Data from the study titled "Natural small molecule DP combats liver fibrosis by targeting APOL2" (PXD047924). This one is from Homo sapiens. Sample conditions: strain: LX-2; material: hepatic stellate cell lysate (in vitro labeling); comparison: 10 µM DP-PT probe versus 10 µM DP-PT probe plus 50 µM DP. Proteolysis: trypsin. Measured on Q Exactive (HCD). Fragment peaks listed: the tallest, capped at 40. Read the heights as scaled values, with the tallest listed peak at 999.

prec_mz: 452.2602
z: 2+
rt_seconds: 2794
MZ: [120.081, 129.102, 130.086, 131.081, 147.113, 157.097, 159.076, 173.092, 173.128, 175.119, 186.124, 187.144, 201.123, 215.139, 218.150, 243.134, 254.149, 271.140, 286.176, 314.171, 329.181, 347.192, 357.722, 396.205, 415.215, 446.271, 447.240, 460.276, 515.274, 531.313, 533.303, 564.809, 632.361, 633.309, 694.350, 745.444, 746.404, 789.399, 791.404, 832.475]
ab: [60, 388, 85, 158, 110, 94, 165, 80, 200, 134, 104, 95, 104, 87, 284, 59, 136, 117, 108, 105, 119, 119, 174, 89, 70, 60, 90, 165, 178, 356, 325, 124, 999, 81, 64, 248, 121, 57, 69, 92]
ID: ASITALEAK (prob. 99%)
PTMs: none
Mass error: -1.6 ppm
Share of listed intensity explained: 66%
Protein match: Myosin-9 (MYH9, P35579)
Protein's organism: Homo sapiens
Order not shown by the fragments: none
Ion assignments: 129.10: y1-H2O, 130.09: y1-NH3, 131.08: a2, 147.11: y1, 159.08: b2, 173.09: TA internal, 187.14: IT-CO internal, 201.12: y2-NH3, 215.14: IT internal, 218.15: y2, 243.13: LE internal, 254.15: b3-H2O, 286.18: ITA internal, 314.17: ALE internal, 329.18: y3-H2O, 347.19: y3, 415.22: TALE internal, 460.28: y4, 531.31: y5, 632.36: y6, 745.44: y7, 832.48: y8